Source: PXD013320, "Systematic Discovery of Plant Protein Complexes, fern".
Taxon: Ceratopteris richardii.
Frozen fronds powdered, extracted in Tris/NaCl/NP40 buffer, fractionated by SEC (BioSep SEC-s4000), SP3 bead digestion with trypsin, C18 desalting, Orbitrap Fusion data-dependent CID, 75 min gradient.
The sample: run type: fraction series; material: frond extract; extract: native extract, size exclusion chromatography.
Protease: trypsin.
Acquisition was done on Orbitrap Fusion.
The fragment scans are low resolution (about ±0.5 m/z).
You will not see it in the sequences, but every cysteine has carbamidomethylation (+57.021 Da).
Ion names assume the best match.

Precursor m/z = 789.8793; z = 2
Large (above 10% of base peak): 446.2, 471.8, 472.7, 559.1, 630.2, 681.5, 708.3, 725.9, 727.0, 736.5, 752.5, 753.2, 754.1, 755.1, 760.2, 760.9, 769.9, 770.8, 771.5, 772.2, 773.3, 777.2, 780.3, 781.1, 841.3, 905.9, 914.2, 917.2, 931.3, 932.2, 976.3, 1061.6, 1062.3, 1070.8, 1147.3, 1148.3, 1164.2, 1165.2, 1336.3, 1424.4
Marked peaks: 446.2 y4; 559.1 y5; 630.2 y6; 931.3 y9; 1147.3 y11; 681.5 y13^2; 914.2 y9-NH3; 1148.3 y11 iso1
Peptide candidates:
- ESSQSESDVALLEGK - good, 90%
PTMs: none
Elemental formula: C64H107N17O29
Share of listed intensity explained: 20%
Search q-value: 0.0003
Source protein: Nudix hydrolase domain-containing protein (KP509_05G049500, A0A8T2UNK8)
Residues: 49-63
Neutral mass: 1577.744 Da
Residues the ladder does not order: E1-S2, S3-Q4, S5-E6, S7-V9, L12-K15